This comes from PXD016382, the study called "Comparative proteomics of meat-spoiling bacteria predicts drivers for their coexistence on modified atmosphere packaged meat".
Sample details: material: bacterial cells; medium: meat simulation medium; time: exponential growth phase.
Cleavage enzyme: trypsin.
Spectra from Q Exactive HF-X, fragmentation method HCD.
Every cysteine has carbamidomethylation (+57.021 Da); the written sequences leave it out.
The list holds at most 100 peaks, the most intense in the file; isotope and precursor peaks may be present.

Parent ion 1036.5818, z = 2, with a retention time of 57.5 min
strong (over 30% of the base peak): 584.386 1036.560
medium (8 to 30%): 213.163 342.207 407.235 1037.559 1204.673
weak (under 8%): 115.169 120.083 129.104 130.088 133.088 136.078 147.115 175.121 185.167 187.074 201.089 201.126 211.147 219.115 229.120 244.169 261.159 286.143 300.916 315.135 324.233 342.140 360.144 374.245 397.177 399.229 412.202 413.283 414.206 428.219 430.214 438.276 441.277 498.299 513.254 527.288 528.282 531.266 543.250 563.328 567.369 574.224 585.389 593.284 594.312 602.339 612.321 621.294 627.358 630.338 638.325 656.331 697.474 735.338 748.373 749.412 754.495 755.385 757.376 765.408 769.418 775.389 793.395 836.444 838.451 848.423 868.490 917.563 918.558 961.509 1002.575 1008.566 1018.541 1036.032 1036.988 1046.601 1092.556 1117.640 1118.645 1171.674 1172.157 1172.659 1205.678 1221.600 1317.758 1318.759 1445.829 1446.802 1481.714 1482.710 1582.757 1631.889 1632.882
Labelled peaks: y1 +K (147.12) | y2 +N (261.16) | y3 +I (374.25) | y5 +PI (584.39) | y6 +I (697.47) | y7 +G (754.50) | y8 +Y (917.56) | y9 +E (1046.60) | y10 +A (1117.64) | y11 +S (1204.67) | y12 +I (1317.76) | y13 +Q (1445.83) | y15 +GE (1631.89) | b2 +LV (213.16) | b3 +E (342.21) | b4 +V (441.28) | b5 +G (498.30) | b8 +EQI (868.49) | y1-H2O (129.10) | y1-NH3 (130.09) | a2 (185.17) | a4 (413.28) | internal-GE (187.07) | internal-AE (201.09) | internal-IS (201.13) | internal-IP (211.15) | internal-VE (229.12) | internal-EVG (286.14) | internal-GEQ (315.14) | internal-IPI (324.23) | internal-VGEQ (414.21) | internal-GEQI (428.22) | internal-PIIN (438.28) | immonium Y (136.08) | y5 iso1 (585.39) | y8 iso1 (918.56) | y10 iso1 (1118.65) | y11 iso1 (1205.68) | y12 iso1 (1318.76) | y15 iso1 (1632.88)
Candidates: {"LVEVGEQISAEYGIPIINK": "high"}
Mods: none
Error: +14.0 ppm
Explained intensity: 39%
Species: Brochothrix thermosphacta
Precursor neutral mass: 2071.149 Da